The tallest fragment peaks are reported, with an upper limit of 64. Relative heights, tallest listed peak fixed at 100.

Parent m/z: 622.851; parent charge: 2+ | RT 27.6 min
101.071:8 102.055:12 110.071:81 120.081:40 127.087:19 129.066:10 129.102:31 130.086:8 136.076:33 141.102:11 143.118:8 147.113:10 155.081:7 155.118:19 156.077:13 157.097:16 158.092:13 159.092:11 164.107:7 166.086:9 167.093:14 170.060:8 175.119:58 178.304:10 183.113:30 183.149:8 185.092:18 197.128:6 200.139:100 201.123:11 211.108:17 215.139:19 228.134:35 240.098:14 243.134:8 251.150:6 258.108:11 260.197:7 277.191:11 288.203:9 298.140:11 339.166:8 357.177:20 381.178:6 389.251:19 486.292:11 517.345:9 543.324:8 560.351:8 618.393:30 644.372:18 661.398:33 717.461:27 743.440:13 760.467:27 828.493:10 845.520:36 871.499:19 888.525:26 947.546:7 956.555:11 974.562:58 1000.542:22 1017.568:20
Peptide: NLEQVTK[+43.0058]TLR [high, 90%]
PTMs: carbamylation on K7; Chemical formula: C52H93N17O18; Theoretical neutral mass: 1243.6884 Da; Matched intensity: 40%; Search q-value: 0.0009; Source protein: T-complex protein 1 subunit theta (O3P69_003037, A0AAW0UIU6); Neutral mass: 1243.687 Da
Fragment matches:
mz,ion
175.119,y1
288.203,y2
389.251,y3
560.351,y4
661.398,y5
760.467,y6
888.525,y7
1017.568,y8
228.134,b2
357.177,b3
158.092,y1-NH3
543.324,y4-NH3
644.372,y5-NH3
743.440,y6-NH3
871.499,y7-NH3
1000.542,y8-NH3
211.108,b2-NH3
339.166,b3-H2O
200.139,a2
101.071,imm(Q)
102.055,imm(E)

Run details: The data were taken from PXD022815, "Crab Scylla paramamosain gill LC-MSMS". The analysed material came from Scylla paramamosain. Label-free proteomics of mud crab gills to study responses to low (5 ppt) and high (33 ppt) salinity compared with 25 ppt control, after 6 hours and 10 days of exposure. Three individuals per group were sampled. Enzymatic digestion was performed using trypsin. Recorded with HCD fragmentation (instrument: Orbitrap Fusion Lumos).